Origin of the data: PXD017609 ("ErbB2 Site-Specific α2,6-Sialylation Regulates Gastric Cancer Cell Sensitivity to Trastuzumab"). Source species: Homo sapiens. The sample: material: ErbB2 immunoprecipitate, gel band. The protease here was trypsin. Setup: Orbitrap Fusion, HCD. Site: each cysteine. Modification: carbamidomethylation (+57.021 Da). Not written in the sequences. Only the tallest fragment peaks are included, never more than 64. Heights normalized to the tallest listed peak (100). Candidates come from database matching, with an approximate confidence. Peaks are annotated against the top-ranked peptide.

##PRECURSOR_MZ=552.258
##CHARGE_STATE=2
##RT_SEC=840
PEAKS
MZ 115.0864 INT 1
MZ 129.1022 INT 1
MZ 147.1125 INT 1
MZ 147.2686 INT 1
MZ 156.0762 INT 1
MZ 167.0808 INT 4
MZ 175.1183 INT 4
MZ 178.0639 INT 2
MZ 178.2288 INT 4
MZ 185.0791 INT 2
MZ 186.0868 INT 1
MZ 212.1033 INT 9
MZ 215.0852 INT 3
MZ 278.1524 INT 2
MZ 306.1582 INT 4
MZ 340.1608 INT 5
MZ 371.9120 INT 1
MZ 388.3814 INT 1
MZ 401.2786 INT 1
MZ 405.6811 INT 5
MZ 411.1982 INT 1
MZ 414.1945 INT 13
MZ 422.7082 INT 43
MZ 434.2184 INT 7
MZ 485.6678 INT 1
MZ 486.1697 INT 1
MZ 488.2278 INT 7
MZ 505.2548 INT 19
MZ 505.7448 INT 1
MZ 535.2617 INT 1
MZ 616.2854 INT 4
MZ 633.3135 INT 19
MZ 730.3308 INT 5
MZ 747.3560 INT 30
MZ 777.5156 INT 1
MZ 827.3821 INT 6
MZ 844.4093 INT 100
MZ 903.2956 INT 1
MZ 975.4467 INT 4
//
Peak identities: y1 +R at 175.12 | y2 +M at 306.16 | y3 +Q at 434.22 | y4 +A at 505.25 | y5 +Q at 633.31 | y6 +N at 747.36 | y7 +P at 844.41 | y7^2 at 422.71 | y8 +M at 975.45 | y8^2 at 488.23 | y5-NH3 at 616.29 | y6-NH3 at 730.33 | y7-NH3 at 827.38 | y7-NH3^2 at 414.19 | int(PN) at 212.10 | int(PNQ) at 340.16 | int(PNQA) at 411.20
Best match: GAMPNQAQMR
Match confidence: firm
Modifications: none; Theoretical neutral mass: 1102.5012 Da; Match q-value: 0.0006; Protein match: Receptor tyrosine-protein kinase erbB-2 (ERBB2, P04626); Position in protein: 704-713; Measured neutral mass: 1102.501 Da; Termini: one end was not made by the enzyme